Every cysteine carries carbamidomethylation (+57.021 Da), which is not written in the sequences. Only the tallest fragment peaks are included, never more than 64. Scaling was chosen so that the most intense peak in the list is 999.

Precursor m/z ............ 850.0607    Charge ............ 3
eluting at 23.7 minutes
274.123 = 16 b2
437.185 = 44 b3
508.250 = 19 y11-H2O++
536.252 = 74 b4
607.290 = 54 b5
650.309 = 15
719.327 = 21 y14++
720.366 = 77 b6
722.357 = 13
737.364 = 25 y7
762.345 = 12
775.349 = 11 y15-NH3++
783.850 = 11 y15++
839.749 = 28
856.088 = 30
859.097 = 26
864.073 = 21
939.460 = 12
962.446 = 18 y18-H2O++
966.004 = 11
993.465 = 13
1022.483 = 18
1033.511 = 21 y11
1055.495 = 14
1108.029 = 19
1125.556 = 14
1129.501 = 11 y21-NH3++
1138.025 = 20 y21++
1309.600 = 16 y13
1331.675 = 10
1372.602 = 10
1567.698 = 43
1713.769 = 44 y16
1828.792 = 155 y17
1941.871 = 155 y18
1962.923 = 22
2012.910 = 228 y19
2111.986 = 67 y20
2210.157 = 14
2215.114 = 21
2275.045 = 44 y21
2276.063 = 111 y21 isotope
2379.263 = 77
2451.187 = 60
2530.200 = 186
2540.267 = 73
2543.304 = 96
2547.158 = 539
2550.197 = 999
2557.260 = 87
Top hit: LCYVALDFEQEM[Oxidation]AT[Dehydrated]AASSSSLEK
P(correct): 65%
Other possibilities: LCYVALDFEQE[Dehydrated]M[Oxidation]ATAASSSSLEK (10%)
Measured neutral mass: 2547.160 Da

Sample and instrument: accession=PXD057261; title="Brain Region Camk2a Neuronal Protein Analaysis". Sample from Mus musculus. Sample conditions: extract: BONCAT-labelled protein enrichment (DBCO beads). Proteolytic enzyme: trypsin. The data come from timsTOF Pro.